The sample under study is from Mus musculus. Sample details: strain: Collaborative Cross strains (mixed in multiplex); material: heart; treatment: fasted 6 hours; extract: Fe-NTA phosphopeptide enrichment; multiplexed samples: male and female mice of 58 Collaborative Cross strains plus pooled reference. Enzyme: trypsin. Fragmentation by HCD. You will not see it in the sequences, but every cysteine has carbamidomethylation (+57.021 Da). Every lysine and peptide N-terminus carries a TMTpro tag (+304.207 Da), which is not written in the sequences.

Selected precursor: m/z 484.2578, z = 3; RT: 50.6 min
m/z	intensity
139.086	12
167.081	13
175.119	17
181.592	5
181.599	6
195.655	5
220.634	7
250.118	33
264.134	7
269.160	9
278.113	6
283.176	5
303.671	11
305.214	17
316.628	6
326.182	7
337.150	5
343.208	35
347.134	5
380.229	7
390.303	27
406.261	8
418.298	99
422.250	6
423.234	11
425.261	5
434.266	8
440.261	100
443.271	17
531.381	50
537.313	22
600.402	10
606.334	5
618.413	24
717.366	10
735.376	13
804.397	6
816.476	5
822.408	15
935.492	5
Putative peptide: ILSES(+79.97)PPPAR
Chance of being right: 99%
Modified residues: phosphorylation on S5
Error: -2.6 ppm
Explained intensity: 74%
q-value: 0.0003
Organism: Mus musculus
Observed mass: 1449.752 Da
Order not shown by the fragments: E4-S5, P8-A9
Matched peaks: 175.119: y1 | 220.634: y4++ | 269.160: y5++ | 303.671: y6-H3PO4++ | 305.214: tag ion | 326.182: y3-NH3 | 343.208: y3 | 390.303: a1 | 418.298: b1 | 422.250: y4-H2O | 423.234: y4-NH3 | 440.261: y4 | 531.381: b2 | 537.313: y5 | 600.402: b3-H2O | 606.334: y6-H3PO4 | 618.413: b3 | 735.376: y7-H3PO4 | 816.476: b5-H3PO4 | 822.408: y8-H3PO4 | 935.492: y9-H3PO4